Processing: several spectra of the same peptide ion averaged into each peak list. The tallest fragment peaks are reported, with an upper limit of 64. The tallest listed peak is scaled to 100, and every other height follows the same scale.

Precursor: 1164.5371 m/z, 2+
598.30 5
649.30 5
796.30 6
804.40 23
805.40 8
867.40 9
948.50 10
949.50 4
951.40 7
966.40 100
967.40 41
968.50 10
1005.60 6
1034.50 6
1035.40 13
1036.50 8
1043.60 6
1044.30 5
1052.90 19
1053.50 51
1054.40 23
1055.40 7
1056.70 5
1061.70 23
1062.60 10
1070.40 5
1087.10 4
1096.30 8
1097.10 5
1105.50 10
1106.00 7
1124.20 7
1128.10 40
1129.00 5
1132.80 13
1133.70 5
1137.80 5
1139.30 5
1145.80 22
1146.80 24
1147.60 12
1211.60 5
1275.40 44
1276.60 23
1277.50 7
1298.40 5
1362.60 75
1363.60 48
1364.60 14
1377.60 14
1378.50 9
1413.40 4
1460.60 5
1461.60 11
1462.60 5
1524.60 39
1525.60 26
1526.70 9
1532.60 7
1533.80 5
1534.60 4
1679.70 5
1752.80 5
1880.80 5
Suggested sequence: KSTGC[Carbamidomethyl]DFAVSPNLM[Oxidation]PMQQIST [confident, 99%]
Elemental formula: C97H158N26O34S3; Calculated monoisotopic mass: 2327.0596 Da; Taxon: Rattus norvegicus; Residues the ladder does not order: K1-D6, P11-L13, P15-M16, Q18-I19
Peak labels:
598.30 5 ?
649.30 5 b6
796.30 6 b7
804.40 23 y7
805.40 8 y7 isotope
867.40 9 b8
948.50 10 b9-H2O
949.50 4 ?
951.40 7 y8
966.40 100 b9
967.40 41 b9 isotope
968.50 10 ?
1005.60 6 ?
1034.50 6 ?
1035.40 13 b10-H2O
1036.50 8 ?
1043.60 6 ?
1044.30 5 ?
1052.90 19 ?
1053.50 51 b10
1054.40 23 b10 isotope
1055.40 7 ?
1056.70 5 ?
1061.70 23 b19²⁺
1062.60 10 ?
1070.40 5 ?
1087.10 4 ?
1096.30 8 ?
1097.10 5 ?
1105.50 10 b20²⁺
1106.00 7 ?
1124.20 7 ?
1128.10 40 ?
1129.00 5 ?
1132.80 13 ?
1133.70 5 ?
1137.80 5 ?
1139.30 5 ?
1145.80 22 ?
1146.80 24 ?
1147.60 12 ?
1211.60 5 ?
1275.40 44 y11
1276.60 23 y11 isotope
1277.50 7 ?
1298.40 5 ?
1362.60 75 y12
1363.60 48 y12 isotope
1364.60 14 ?
1377.60 14 b13
1378.50 9 b13 isotope
1413.40 4 ?
1460.60 5 ?
1461.60 11 y13
1462.60 5 y13 isotope
1524.60 39 b14
1525.60 26 b14 isotope
1526.70 9 ?
1532.60 7 y14
1533.80 5 ?
1534.60 4 ?
1679.70 5 y15
1752.80 5 b16
1880.80 5 b17

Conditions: The sample was obtained from Rattus norvegicus. Fragmented by CID. Fragment m/z values are accurate only to about 0.5.